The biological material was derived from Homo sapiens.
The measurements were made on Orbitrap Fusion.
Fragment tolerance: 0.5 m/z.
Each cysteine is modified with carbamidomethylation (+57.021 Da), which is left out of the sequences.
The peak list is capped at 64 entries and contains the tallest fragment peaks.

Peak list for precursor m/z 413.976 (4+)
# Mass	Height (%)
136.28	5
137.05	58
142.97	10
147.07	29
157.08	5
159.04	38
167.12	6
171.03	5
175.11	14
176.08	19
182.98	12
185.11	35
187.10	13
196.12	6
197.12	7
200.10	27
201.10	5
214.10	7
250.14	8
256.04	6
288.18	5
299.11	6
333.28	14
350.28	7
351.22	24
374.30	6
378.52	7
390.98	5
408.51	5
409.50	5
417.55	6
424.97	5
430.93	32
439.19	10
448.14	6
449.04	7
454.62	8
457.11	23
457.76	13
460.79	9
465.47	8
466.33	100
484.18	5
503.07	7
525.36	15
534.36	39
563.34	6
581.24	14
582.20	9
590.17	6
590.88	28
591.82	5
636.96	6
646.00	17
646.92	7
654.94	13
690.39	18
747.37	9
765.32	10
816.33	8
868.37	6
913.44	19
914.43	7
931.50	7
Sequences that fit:
- SSVAQIK(+8.01)PSSGHDR(+10.01)R(+10.01), probability 0.99
Elemental formula: C48[13C]18H113N15[15N]10O23
Monoisotopic mass: 1651.8749 Da
Matched intensity: 47%
Organism: Homo sapiens
Stretches of unproven order: P8-S9, S10-D13
Matched peaks:
147.07,a2+
157.08,b2-H2O+
175.11,b2+
176.08,y2++
185.11,y1+
256.04,b3-H2O+
333.28,y2-H2O+
351.22,y2+
374.30,y6++
460.79,y12+++
466.33,y3+ or y8++
534.36,y9++
590.88,y10++
646.00,y11-H2O++
654.94,y11++
690.39,y12++
747.37,y6+
913.44,y8-H2O+
914.43,y8-H2O+ isotope
931.50,y8+